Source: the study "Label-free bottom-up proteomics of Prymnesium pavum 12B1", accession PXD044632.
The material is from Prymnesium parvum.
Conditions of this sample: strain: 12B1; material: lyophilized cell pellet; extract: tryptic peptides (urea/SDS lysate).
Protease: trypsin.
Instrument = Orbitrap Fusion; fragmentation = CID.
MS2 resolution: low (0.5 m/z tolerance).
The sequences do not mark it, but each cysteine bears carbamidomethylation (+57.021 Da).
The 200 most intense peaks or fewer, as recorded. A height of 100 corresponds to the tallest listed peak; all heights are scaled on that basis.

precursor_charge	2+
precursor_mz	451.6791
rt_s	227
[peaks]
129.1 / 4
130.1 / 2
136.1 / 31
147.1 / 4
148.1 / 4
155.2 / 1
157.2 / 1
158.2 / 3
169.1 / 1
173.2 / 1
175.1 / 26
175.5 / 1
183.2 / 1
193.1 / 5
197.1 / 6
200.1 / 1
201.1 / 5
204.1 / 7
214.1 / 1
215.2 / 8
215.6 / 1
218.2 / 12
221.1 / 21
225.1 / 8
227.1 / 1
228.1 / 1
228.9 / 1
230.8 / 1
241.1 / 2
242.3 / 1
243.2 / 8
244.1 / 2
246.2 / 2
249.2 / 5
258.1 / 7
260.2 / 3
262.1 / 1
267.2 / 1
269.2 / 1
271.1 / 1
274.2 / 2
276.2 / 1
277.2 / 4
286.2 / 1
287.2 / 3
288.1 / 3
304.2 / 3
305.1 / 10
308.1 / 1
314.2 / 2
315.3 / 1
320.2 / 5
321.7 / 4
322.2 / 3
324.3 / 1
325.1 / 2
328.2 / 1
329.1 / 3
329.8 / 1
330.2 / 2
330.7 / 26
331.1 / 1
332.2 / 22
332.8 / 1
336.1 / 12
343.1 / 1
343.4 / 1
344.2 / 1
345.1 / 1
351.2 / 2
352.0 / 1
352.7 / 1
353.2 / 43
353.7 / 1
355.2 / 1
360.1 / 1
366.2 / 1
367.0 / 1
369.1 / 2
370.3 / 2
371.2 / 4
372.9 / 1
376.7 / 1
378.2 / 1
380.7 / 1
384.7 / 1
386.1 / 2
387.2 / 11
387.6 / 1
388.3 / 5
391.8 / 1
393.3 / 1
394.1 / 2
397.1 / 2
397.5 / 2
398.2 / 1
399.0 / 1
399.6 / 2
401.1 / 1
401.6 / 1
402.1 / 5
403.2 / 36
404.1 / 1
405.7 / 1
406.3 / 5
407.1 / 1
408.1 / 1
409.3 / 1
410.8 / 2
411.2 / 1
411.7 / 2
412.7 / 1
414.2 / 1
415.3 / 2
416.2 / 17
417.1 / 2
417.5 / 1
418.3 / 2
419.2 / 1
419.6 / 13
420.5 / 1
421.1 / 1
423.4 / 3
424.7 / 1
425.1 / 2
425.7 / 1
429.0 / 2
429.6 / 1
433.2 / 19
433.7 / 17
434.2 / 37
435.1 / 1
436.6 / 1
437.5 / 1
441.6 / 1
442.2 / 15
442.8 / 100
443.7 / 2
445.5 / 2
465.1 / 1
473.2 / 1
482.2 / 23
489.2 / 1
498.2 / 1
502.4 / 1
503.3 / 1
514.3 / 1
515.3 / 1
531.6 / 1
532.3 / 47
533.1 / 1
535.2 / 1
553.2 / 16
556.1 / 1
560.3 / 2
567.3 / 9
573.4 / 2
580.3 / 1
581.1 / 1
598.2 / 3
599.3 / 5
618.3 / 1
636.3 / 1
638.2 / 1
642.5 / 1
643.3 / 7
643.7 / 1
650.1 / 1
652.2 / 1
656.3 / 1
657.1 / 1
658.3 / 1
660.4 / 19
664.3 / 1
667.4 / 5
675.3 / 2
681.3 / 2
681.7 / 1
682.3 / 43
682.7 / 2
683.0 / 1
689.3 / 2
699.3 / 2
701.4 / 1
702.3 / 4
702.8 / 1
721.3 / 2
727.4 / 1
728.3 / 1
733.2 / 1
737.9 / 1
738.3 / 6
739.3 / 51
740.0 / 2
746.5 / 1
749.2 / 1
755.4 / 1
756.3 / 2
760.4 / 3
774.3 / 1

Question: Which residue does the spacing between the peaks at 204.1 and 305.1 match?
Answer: Difference 101.0, in line with threonine (T) (residue mass 101.0).

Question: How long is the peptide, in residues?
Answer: It contains 8 residues.

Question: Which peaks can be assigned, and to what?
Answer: 147.1 y1 +K | 204.1 y2 +G | 305.1 y3 +T | 567.3 y5 +DM[Oxidation] | 682.3 y6 +D | 739.3 y7 +G | 221.1 b2 +YG | 336.1 b3 +D | 598.2 b5 +DM[Oxidation] | 699.3 b6 +T | 756.3 b7 +G | 129.1 y1-H2O | 287.2 y3-H2O | 433.2 b4-H2O | 738.3 b7-H2O | 193.1 a2 | 442.8 precursor-H2O(2+)

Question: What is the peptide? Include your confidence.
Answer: YGDDM[Oxidation]TGK (99%)

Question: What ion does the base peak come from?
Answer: The signal at m/z 442.8 is annotated precursor-H2O(2+): the whole peptide after loss of water.